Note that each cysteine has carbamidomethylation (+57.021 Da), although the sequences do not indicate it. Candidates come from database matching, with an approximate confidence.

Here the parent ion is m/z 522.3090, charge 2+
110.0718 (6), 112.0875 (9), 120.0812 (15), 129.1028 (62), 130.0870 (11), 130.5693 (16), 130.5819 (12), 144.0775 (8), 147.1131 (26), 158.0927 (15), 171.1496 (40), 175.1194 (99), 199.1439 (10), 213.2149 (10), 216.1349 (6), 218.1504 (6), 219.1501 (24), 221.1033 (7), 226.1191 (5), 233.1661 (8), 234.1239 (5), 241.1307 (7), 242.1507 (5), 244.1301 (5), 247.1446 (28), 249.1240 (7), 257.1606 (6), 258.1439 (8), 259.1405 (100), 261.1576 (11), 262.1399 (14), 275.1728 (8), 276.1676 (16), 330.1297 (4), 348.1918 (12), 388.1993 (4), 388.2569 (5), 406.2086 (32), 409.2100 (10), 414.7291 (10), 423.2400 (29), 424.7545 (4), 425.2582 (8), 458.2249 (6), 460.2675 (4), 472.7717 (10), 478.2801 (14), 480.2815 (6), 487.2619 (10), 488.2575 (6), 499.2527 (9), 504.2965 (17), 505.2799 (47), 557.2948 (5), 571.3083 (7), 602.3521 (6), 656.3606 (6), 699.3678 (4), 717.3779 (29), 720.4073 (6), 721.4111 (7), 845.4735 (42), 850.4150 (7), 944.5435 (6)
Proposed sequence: VVKDDVIQK, firm
Monoisotopic mass: 1042.6023 Da
Mass error: +1.1 ppm
Explained intensity: 34%
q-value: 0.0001
Neutral mass: 1042.603 Da
Matched peaks: 129.1028: y1-H2O+ | 130.0870: y1-NH3+ | 147.1131: y1+ | 171.1496: a2+ | 199.1439: b2+ | 257.1606: y2-H2O+ | 258.1439: y2-NH3+ | 275.1728: y2+ | 330.1297: DDV internal | 388.2569: y3+ | 414.7291: y7-NH3++ | 423.2400: y7++ | 458.2249: VKDD internal | 472.7717: y8++ | 557.2948: b5+ | 602.3521: y5+ | 656.3606: b6+ | 699.3678: y6-H2O+ | 717.3779: y6+ | 845.4735: y7+ | 944.5435: y8+

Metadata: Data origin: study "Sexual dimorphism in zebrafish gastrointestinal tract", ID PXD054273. The sample originates from Danio rerio. GI tract homogenized in 1% SDS with sonication; proteins run ~2 cm into 12% SDS-PAGE, in-gel reduction, alkylation and trypsin digestion; peptides extracted with formic acid/acetonitrile; label-free LC-MS/MS on Q Exactive HF. Sample details: material: gastrointestinal tract. Digestion enzyme: trypsin. Spectra were acquired by HCD fragmentation; the instrument was Q Exactive HF.